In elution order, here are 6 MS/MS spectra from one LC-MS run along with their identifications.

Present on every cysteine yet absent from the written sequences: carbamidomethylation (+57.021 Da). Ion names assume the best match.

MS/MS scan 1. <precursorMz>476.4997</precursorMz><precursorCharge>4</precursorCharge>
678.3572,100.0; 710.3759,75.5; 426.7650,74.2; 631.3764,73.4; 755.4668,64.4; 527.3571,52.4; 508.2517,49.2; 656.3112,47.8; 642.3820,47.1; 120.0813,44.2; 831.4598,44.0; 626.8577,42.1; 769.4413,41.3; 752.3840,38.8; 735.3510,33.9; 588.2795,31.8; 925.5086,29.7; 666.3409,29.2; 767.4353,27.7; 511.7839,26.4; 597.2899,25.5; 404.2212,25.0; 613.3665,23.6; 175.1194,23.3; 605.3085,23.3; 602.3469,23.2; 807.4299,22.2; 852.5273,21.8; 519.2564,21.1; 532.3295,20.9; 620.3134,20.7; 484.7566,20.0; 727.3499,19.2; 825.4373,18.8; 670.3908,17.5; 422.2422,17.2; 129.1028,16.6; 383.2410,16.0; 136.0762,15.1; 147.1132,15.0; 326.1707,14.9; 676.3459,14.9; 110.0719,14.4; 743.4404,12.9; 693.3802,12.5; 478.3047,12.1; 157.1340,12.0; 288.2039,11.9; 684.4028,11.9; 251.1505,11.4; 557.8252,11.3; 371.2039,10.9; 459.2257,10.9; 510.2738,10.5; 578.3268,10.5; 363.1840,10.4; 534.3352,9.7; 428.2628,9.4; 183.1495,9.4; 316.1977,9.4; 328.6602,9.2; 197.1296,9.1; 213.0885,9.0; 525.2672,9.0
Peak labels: 147.1132 = y1 | 383.2410 = y3 | 925.5086 = y8 | 511.7839 = y9(2+) | 605.3085 = b5 | 752.3840 = b6 | 129.1028 = y1-H2O | 588.2795 = b5-NH3 | 735.3510 = b6-NH3 | 316.1977 = a3 | 110.0719 = immonium H | 120.0813 = immonium F
Sequence: KQSFNFEPDNTVLHVK [fairly confident, 90%]
Elemental formula: C86H131N23O26
Backbone bonds with an ion: 6 of 15
Measured neutral mass: 1901.970 Da

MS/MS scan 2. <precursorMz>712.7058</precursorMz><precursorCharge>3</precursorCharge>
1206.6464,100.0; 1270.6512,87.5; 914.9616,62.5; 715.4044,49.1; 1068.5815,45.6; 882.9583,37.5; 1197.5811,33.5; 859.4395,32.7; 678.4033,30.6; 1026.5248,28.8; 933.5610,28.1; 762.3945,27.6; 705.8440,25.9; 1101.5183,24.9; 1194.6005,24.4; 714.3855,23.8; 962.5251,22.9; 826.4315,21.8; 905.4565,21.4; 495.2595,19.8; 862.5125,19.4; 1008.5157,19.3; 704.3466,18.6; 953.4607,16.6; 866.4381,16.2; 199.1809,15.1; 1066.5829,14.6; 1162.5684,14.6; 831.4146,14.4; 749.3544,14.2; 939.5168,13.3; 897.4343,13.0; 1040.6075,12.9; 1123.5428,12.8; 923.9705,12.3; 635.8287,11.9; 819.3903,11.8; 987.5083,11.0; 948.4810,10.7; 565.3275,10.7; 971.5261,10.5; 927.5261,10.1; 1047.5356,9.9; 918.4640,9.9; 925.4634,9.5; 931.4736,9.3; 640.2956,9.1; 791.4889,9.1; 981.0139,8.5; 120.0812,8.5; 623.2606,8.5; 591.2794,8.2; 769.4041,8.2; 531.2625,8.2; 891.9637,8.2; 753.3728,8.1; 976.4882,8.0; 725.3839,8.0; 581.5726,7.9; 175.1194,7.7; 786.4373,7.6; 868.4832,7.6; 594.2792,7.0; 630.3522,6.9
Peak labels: 565.3275 = y5 | 925.4634 = y8 | 1026.5248 = y9 | 1270.6512 = y11 | 635.8287 = y11(2+) | 704.3466 = y12(2+) | 866.4381 = b7 | 962.5251 = y9-CH4SO | 1008.5157 = y9-H2O | 1194.6005 = b10-NH3 | 199.1809 = a2 | 120.0812 = immonium F
Sequence: ILQM(ox)INHPFTVNM(ox)LGTFK [fairly confident, 90%]
Elemental formula: C97H154N24O26S2
Backbone bonds with an ion: 5 of 17
Measured neutral mass: 2135.096 Da

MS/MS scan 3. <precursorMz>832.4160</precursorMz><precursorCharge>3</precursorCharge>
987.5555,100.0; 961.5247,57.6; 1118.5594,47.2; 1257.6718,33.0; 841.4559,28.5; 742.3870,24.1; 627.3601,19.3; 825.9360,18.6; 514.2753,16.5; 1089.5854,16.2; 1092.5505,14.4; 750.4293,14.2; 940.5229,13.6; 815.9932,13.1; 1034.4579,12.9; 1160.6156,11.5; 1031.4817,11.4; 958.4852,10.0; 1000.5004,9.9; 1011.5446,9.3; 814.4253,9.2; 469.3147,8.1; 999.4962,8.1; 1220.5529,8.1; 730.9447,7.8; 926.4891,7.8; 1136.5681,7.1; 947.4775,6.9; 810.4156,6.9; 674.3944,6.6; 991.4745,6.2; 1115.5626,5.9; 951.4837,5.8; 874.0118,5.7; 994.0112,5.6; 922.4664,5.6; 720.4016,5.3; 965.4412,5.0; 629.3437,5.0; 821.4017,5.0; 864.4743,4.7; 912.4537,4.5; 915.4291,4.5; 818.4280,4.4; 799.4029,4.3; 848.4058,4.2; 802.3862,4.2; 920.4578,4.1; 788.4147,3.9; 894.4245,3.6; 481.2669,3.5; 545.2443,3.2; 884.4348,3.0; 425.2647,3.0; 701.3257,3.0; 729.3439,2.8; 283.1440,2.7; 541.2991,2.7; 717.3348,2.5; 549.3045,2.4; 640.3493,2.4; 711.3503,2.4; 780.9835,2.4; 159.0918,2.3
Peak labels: 425.2647 = y3 | 750.4293 = y6 | 864.4743 = y7 | 961.5247 = y8 | 481.2669 = y8(2+) | 1089.5854 = y10 | 1160.6156 = y11 | 1257.6718 = y12 | 629.3437 = y12(2+) | 701.3257 = b7 | 965.4412 = b9 | 1034.4579 = b10-H2O | 1220.5529 = b11-H2O | 283.1440 = int PNA | 159.0918 = immonium W
Sequence: VPNAFDGTYSWPAGAPNPLDIHR [fairly confident, 90%]
Elemental formula: C114H163N31O33
Backbone bonds with an ion: 9 of 22
Measured neutral mass: 2494.226 Da
Probable co-eluting peptide: ALDQLVDEGKEAADTNPPATLCAVVDLPQNR/4 at m/z 830.92, with 514.2753 = y4 | 541.2991 = b5 | 627.3601 = y5 | 742.3870 = y6 | 841.4559 = y7 | 884.4348 = b8 | 940.5229 = y8

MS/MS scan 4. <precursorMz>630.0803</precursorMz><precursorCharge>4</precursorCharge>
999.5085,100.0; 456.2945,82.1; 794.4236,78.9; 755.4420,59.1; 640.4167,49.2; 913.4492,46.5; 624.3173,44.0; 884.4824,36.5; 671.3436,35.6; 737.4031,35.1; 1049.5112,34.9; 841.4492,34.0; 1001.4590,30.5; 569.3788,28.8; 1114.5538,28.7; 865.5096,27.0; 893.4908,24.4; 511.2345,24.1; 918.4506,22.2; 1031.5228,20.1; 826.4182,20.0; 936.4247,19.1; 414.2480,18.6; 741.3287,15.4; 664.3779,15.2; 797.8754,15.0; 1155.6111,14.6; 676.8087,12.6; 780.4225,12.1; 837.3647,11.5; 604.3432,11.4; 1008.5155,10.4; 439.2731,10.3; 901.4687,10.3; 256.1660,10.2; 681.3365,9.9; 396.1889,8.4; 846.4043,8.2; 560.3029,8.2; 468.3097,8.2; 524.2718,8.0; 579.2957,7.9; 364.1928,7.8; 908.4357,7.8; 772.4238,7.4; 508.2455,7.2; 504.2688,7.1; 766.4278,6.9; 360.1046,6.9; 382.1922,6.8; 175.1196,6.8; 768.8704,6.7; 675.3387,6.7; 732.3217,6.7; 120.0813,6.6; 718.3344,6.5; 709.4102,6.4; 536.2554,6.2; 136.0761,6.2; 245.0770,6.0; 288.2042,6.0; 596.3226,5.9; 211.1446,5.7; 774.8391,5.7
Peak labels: 524.2718 = y4 | 671.3436 = y5 | 841.4492 = y7 | 1001.4590 = y8 | 1114.5538 = y9 | 256.1660 = b3 | 468.3097 = b5 | 766.4278 = y6-H2O | 780.4225 = b9-NH3 | 120.0813 = immonium F | 136.0761 = immonium Y
Sequence: VGVVLSGGQAAGGHNVICGIFDYVK [fairly confident, 90%]
Elemental formula: C112H177N31O33S
Backbone bonds with an ion: 7 of 24
Measured neutral mass: 2516.292 Da

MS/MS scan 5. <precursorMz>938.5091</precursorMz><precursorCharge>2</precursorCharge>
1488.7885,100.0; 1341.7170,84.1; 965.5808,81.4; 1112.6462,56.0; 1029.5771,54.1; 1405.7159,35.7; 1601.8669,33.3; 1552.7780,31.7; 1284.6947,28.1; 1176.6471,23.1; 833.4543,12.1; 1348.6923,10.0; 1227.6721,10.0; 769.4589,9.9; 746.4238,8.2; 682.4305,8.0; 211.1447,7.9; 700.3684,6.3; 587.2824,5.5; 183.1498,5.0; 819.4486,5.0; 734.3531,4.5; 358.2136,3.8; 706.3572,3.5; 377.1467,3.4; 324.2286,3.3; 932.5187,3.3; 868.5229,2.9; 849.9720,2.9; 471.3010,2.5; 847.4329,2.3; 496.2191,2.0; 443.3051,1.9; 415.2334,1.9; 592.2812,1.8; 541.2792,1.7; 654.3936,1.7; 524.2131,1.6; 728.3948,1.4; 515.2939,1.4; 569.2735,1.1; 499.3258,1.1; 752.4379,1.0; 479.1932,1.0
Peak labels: 746.4238 = y6 | 833.4543 = y7 | 932.5187 = y8 | 1029.5771 = y9 | 515.2939 = y9(2+) | 1176.6471 = y10 | 1348.6923 = y12 | 1405.7159 = y13 | 1552.7780 = y14 | 211.1447 = b2 | 324.2286 = b3 | 471.3010 = b4 | 700.3684 = b7 | 847.4329 = b8 | 769.4589 = y7-CH4SO | 868.5229 = y8-CH4SO | 965.5808 = y9-CH4SO | 1112.6462 = y10-CH4SO | 1227.6721 = y11-CH4SO | 1284.6947 = y12-CH4SO | 1341.7170 = y13-CH4SO | 1488.7885 = y14-CH4SO | 1601.8669 = y15-CH4SO | 183.1498 = a2 | 443.3051 = a4 | 358.2136 = int PIF | 377.1467 = int FGGD | 415.2334 = int PIFG | 587.2824 = int PIFGGD
Sequence: LPIFGGDFPVSPM(ox)LTLR [confident, 99%]
Elemental formula: C88H138N20O23S
Backbone bonds with an ion: 9 of 16
Measured neutral mass: 1875.004 Da

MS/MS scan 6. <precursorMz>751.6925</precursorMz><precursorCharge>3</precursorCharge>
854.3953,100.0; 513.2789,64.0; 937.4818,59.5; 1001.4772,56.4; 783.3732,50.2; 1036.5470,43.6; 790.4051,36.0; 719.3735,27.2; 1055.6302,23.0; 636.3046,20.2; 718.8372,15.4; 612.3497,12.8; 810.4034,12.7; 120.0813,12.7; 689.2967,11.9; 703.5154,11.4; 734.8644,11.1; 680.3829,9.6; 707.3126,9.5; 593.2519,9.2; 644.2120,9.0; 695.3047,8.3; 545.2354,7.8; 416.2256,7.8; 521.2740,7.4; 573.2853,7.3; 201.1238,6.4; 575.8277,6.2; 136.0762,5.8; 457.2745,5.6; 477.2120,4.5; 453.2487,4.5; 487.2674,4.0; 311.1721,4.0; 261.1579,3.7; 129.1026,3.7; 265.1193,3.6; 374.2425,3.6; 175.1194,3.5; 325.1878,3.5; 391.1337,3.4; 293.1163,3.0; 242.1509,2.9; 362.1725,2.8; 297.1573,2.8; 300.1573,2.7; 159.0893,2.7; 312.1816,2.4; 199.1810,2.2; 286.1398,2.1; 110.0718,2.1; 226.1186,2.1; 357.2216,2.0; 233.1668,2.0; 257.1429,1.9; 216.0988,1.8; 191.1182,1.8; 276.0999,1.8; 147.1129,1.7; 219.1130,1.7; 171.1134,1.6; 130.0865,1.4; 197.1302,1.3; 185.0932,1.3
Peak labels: 147.1129 = y1 | 374.2425 = y3 | 521.2740 = y4 | 636.3046 = y5 | 783.3732 = y6 | 854.3953 = y7 | 1001.4772 = y8 | 293.1163 = b2 | 593.2519 = b5 | 707.3126 = b6 | 129.1026 = y1-H2O | 130.0865 = y1-NH3 | 457.2745 = y4-CH4SO | 719.3735 = y6-CH4SO | 937.4818 = y8-CH4SO | 689.2967 = b6-H2O | 265.1193 = a2 | 286.1398 = int VDA | 300.1573 = int DAL | 362.1725 = int FVD | 120.0813 = immonium F | 136.0762 = immonium Y
Sequence: YEQATNFVDALFAFDM(ox)QVK [confident, 99%]
Elemental formula: C103H149N23O32S
Backbone bonds with an ion: 10 of 18
Measured neutral mass: 2252.056 Da

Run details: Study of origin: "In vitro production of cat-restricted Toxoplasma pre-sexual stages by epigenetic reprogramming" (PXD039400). Species listed for the study: Homo sapiens and Toxoplasma gondii RH. Infected human fibroblasts were lysed in cell lysis buffer. Proteins were stacked on a NuPAGE gel and digested in-gel with trypsin. NanoLC-MS/MS used a 200 cm µPAC column, a 360-min gradient and a Q Exactive HF. Sample conditions: strain: RH AP2XII-1 mAID / AP2XI-2 mAID; material: infected human foreskin fibroblast cells; genotype: AP2XII-1 and AP2XI-2 conditional double knockdown (auxin-inducible degron); treatment: indole-3-acetic acid (AP2 depletion); time: 48 h; medium: DMEM with 10% fetal bovine serum. The proteins underwent trypsin digestion. The instrument was Q Exactive HF.